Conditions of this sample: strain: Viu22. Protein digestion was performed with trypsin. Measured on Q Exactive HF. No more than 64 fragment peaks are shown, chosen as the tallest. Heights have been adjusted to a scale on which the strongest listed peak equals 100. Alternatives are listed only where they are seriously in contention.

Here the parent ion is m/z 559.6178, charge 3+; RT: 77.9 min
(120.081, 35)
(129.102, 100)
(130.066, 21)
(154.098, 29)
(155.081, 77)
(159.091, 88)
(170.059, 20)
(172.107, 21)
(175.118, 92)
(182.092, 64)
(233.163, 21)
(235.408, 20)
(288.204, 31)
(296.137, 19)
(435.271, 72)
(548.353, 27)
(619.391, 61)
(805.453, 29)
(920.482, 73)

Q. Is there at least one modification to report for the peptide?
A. No, none to report.

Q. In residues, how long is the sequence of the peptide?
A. Length: 14 residues.

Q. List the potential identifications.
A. QANEWKDGEALFLR - 0.99

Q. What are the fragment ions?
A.
y1 175.12
y2 288.20
y3 435.27
y4 548.35
y5 619.39
y7 805.45
y8 920.48
b2-H2O 182.09
b3-H2O 296.14
a2 172.11
immonium F 120.08
immonium W 159.09

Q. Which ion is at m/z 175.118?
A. m/z 175.118 is labelled y1, which refers to the last residue (R), charge 1+.

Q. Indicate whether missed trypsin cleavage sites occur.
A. 1 left uncut: after K6.

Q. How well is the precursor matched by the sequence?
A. The m/z calculates to 559.6179, so the error is -0.1 ppm.

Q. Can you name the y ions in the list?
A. y1, y2, y3, y4, y5, y7 and y8.